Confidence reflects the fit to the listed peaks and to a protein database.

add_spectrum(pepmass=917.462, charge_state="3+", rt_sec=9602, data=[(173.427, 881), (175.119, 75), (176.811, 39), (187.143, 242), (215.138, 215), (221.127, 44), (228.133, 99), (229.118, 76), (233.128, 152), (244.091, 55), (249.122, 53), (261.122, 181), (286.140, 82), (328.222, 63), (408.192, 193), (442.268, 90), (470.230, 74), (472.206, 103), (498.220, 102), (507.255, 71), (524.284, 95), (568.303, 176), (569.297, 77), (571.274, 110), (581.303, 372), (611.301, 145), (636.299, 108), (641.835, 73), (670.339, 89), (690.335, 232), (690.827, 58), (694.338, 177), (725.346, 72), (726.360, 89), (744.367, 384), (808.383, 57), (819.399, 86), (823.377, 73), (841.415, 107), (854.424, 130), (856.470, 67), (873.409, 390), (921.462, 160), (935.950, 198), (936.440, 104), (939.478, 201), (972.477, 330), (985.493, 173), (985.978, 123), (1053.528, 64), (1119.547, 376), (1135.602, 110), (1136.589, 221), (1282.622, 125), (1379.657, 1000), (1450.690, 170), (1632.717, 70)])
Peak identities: 175.119 (y1), 524.284 (y4), 581.303 (y5), 744.367 (y6), 873.409 (y7), 972.477 (y8), 1119.547 (y9), 1379.657 (y11), 690.335 (y11++), 1450.690 (y12), 215.138 (b2), 328.222 (b3), 442.268 (b4), 939.478 (b9), 507.255 (y4-NH3), 726.360 (y6-H2O), 694.338 (b7-NH3), 823.377 (b8-NH3), 921.462 (b9-H2O), 1135.602 (b11-H2O), 1136.589 (b11-NH3), 187.143 (a2), 221.127 (TF-CO internal), 228.133 (LN internal), 229.118 (EV internal), 233.128 (PY-CO internal), 249.122 (TF internal), 261.122 (PY internal), 408.192 (PYF internal), 498.220 (PGDEV internal), 611.301 (PGDEVI internal), 636.299 (PYFVE internal)
Peptide matches:
#1 TILNPGDEVITFAPYFVEYGSYVR (99%)
PTMs: none | Calculated monoisotopic mass: 2749.3639 Da | Share of listed intensity explained: 66% | Backbone bonds with an ion: 13 of 23 | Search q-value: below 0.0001 | Protein: Aminotransferase (CLOSTASPAR_03207, C0D1R8) | Organism: [Clostridium] asparagiforme

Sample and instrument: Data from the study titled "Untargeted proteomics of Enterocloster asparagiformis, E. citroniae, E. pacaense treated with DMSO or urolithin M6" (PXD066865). Sample details: material: cell lysate; treatment: vehicle (DMSO); time: 4 h. The protease here was trypsin. The mass spectrometer used for acquisition was Orbitrap Fusion.